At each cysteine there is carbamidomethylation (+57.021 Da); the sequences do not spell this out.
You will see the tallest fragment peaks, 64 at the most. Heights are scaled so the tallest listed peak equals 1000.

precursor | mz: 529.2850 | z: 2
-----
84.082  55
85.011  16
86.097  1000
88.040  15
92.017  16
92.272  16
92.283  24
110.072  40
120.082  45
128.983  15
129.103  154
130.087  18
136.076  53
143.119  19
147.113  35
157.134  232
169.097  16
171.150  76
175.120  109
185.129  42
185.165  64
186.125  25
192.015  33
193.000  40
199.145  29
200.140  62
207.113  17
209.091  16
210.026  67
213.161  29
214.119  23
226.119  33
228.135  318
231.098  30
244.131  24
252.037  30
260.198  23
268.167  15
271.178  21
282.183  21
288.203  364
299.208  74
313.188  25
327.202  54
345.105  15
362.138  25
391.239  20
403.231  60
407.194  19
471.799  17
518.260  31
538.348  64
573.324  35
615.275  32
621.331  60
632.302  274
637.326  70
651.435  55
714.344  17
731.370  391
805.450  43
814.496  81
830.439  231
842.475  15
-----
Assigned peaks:
175.120 → y1 +R
288.203 → y2 +L
403.231 → y3 +D
518.260 → y4 +D
632.302 → y5 +N
731.370 → y6 +V
830.439 → y7 +V
228.135 → b3 +GGI
327.202 → b4 +V
271.178 → y2-NH3
615.275 → y5-NH3
714.344 → y6-NH3
637.326 → b7-H2O
200.140 → a3
299.208 → a4
171.150 → int VV-CO
185.165 → int IV-CO
186.125 → int VN-CO
199.145 → int VV
213.161 → int IV
214.119 → int VN
313.188 → int VVN
345.105 → int NDD
86.097 → Imm-L/I
88.040 → Imm-D
Putative IDs:
* GGIVVNDDLR, very high
Modified residues: none
Chemical formula: C44H76N14O16
Calculated monoisotopic mass: 1056.5564 Da
Precursor error: -0.9 ppm
Bonds covered: 7 of 9
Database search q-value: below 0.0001
Residues whose order the peaks leave open: G1-I3

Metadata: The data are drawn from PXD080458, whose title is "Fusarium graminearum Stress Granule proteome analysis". Derived from Fusarium graminearum. Sample conditions: extract: stress granule-enriched fraction. Digestion of the proteins employed trypsin. The experiment used Q Exactive as its mass spectrometer.